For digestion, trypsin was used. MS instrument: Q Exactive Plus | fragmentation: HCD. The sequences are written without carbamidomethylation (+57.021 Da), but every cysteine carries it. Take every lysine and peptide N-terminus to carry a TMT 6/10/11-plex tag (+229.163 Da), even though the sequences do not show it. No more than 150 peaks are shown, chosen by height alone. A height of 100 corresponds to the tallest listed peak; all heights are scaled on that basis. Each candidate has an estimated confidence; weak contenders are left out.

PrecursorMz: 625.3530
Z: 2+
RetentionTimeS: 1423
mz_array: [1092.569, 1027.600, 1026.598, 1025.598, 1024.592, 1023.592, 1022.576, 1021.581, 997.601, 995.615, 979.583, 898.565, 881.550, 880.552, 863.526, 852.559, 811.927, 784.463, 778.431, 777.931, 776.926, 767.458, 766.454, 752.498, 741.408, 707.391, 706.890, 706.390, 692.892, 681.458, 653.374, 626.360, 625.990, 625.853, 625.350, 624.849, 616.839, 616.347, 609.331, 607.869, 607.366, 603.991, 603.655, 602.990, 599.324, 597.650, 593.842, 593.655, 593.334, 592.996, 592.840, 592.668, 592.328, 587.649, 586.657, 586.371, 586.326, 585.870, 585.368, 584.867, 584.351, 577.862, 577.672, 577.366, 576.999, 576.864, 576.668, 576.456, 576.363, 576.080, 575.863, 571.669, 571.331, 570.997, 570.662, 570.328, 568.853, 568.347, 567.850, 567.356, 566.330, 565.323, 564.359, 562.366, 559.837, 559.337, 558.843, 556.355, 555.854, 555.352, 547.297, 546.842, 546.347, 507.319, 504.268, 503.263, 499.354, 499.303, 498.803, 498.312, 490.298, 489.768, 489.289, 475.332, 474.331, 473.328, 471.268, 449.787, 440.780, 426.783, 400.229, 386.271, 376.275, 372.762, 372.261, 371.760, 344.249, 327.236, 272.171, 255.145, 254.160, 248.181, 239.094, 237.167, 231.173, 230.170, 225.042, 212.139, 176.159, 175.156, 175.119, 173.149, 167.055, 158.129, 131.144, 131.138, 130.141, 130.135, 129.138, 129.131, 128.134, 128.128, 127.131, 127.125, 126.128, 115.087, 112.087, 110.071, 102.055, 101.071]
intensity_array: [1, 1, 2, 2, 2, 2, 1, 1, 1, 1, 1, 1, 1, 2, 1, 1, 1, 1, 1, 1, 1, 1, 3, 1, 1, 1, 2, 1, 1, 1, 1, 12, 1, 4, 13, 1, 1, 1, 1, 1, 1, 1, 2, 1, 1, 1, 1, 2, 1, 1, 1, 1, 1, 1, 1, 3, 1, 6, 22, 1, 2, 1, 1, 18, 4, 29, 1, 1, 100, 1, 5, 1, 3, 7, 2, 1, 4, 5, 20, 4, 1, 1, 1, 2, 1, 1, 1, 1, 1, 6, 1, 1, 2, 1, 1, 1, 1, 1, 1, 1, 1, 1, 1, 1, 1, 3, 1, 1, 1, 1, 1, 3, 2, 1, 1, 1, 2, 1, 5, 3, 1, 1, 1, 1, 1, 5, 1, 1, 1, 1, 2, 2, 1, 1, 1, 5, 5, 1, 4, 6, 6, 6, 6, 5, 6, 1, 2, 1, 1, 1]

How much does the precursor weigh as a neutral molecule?
1248.691 Da, from (m/z − 1.00728) × 2.

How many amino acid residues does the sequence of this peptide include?
Length: 8 residues.

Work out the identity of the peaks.
175.119 is y1+ +R, 272.171 is y2+ +P, 400.229 is y3+ +Q, 471.268 is y4+ +A, 584.351 is y5+ +L, 386.271 is b1+ +R, 499.354 is b2+ +L, 489.768 is b6++, 254.160 is y2-H2O+, 255.145 is y2-NH3+, 653.374 is y6-H3PO4+, 766.454 is y7-H3PO4+, 681.458 is b4-H3PO4+, 752.498 is b5-H3PO4+, 880.552 is b6-H3PO4+, 440.780 is b6-H3PO4++, 576.363 is precursor-H3PO4++, 616.347 is precursor-H2O++, 616.839 is precursor-NH3++, 625.350 is precursor++, 101.071 is imm. Q, 112.087 is imm. R-NH3, 230.170 is whole tag, 126.128 is tag reporter, 127.125 is tag reporter, 127.131 is tag reporter, 128.128 is tag reporter, 128.134 is tag reporter, 129.131 is tag reporter, 129.138 is tag reporter, 130.135 is tag reporter, 130.141 is tag reporter, 131.138 is tag reporter, 131.144 is tag reporter, 231.173 is whole tag isotope, 576.864 is precursor-H3PO4++ isotope, 577.366 is precursor-H3PO4++ 2nd isotope, 625.853 is precursor++ isotope, 767.458 is y7-H3PO4+ isotope, 881.550 is b6-H3PO4+ isotope

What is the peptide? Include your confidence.
- RLS(+79.97)LAQPR: very strong, 99%

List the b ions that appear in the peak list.
b1, b2 and b6.

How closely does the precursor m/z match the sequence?
Calc. m/z 625.3526, error +0.6 ppm.